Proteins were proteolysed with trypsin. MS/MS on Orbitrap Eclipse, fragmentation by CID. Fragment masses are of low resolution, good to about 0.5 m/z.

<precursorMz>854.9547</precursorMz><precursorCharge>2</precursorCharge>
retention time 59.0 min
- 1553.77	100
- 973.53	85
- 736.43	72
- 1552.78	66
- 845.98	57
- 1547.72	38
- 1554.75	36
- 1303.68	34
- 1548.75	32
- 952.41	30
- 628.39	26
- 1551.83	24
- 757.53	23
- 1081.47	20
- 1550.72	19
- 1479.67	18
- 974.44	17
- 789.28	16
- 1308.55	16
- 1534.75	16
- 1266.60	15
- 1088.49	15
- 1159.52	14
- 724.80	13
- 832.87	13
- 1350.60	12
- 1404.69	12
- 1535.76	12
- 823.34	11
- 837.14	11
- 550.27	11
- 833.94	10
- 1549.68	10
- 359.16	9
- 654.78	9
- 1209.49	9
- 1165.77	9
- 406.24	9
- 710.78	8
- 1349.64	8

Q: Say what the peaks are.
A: 628.39 = y5; 757.53 = y6 +E; 973.53 = y8 +SE; 1088.49 = y9 +D; 1159.52 = y10 +A; 1303.68 = y12 +GS; 406.24 = b1 +[TMTpro]-T; 550.27 = b3 +GS; 736.43 = b5 +AD; 823.34 = b6 +S; 952.41 = b7 +E; 1081.47 = b8 +E; 1209.49 = b9 +Q; 1308.55 = b10 +V; 1534.75 = b12 +LL; 1404.69 = b11-NH3; 845.98 = parent-H2O^2; 974.44 = y8 M+1; 1535.76 = b12 M+1

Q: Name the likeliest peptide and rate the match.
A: [TMTpro]-TGSADSEEQVLLR - 0.99

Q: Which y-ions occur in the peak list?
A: y5, y6, y8, y9, y10 and y12.

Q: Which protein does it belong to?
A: 3-hydroxyisobutyryl-CoA hydrolase (KY5_7616, A0A291QMC7), residues 2 to 14.

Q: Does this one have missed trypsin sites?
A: Missed cleavages: none.

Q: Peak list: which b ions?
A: b1, b3, b5, b6, b7, b8, b9, b10 and b12.